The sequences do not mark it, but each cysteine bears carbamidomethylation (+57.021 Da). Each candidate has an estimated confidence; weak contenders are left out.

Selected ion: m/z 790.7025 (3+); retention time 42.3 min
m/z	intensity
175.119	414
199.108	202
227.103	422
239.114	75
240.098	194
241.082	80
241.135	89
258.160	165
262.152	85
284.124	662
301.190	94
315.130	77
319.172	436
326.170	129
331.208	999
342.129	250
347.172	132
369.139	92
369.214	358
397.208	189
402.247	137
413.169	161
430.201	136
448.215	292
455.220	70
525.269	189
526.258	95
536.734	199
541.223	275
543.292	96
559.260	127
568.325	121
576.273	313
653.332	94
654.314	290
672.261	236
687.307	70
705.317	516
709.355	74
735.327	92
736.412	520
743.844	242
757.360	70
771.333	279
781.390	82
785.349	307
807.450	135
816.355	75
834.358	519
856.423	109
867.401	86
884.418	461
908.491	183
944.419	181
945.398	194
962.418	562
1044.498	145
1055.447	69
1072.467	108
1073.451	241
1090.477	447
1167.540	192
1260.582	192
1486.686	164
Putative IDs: {"LPEDAQMVPEGIQQEEQEGSR": "99%"}
Chemical formula: C97H156N28O39S; Calculated monoisotopic mass: 2369.0805 Da; Error: +2.2 ppm; Backbone bonds with an ion: 14 of 20; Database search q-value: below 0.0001
Assignments: 175.119 is y1+ | 262.152 is y2+ | 319.172 is y3+ | 448.215 is y4+ | 576.273 is y5+ | 705.317 is y6+ | 834.358 is y7+ | 962.418 is y8+ | 1090.477 is y9+ | 1260.582 is y11+ | 1486.686 is y13+ | 743.844 is y13++ | 654.314 is b6+ | 785.349 is b7+ | 884.418 is b8+ | 1167.540 is b11+ | 430.201 is y4-H2O+ | 687.307 is y6-H2O+ | 816.355 is y7-H2O+ | 945.398 is y8-NH3+ | 1072.467 is y9-H2O+ | 1073.451 is y9-NH3+ | 536.734 is y9-H2O++ | 735.327 is y13-NH3++ | 757.360 is a7+ | 856.423 is a8+ | 199.108 is internal PE-CO | 227.103 is internal PE | 284.124 is internal PEG | 315.130 is internal DAQ | 326.170 is internal VPE | 342.129 is internal PED | 397.208 is internal PEGI | 413.169 is internal PEDA | 525.269 is internal PEGIQ | 541.223 is internal PEDAQ

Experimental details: The sample was sourced from Streptomyces peucetius subsp. caesius. Proteins were cut into peptides with trypsin. The peptide ions were fragmented by HCD; the mass spectrometer was Q Exactive HF.